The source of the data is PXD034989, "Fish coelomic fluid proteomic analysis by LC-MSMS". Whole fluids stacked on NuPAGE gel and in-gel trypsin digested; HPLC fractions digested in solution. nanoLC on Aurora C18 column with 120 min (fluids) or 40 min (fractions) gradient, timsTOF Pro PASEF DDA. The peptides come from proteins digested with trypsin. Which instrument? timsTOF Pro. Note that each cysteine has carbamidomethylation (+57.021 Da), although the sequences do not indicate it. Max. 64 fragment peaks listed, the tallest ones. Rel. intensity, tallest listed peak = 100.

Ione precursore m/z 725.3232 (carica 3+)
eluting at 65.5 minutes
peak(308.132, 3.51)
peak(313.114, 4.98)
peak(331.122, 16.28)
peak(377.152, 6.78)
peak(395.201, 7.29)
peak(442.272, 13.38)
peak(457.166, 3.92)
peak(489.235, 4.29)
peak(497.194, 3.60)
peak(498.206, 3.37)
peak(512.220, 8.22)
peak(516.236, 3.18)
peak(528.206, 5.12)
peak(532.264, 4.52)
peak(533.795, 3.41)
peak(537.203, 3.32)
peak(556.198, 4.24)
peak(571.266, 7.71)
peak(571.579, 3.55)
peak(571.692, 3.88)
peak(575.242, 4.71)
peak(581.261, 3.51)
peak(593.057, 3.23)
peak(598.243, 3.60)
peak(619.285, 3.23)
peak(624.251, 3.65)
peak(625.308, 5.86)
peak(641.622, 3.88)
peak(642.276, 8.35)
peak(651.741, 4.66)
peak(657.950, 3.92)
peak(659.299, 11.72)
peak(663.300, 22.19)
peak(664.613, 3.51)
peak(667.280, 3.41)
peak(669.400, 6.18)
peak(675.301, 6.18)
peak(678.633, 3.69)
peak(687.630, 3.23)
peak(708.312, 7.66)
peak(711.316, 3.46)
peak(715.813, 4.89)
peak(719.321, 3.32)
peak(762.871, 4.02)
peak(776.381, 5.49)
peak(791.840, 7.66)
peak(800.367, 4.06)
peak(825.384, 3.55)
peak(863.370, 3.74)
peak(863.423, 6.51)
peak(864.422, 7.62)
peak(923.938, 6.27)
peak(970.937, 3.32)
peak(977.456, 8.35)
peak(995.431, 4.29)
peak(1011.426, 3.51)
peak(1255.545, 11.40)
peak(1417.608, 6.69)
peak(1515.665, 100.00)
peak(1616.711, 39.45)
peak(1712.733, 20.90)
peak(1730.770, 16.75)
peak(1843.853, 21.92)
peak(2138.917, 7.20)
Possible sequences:
1) DTNLNTPYDYNSIMHYGR [99%]
PTMs: none | Formula: C94H136N26O32S | Theoretical neutral mass: 2172.9535 Da | Precursor error: -2.6 ppm | Share of listed intensity explained: 61% | Bonds covered: 11 of 17 | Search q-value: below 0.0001 | Neutral mass: 2172.948 Da
Fragment assignments:
m/z 395.201: y3
m/z 532.264: y4
m/z 663.300: y5
m/z 776.381: y6
m/z 863.423: y7
m/z 977.456: y8
m/z 489.235: y8++
m/z 1255.545: y10
m/z 1515.665: y12
m/z 1616.711: y13
m/z 1730.770: y14
m/z 1843.853: y15
m/z 331.122: b3
m/z 659.299: b6
m/z 619.285: y10-H2O++
m/z 1712.733: y14-H2O
m/z 970.937: y16-NH3++
m/z 313.114: b3-H2O
m/z 642.276: b6-NH3
m/z 719.321: precursor-H2O+++
m/z 556.198: int(YDYN)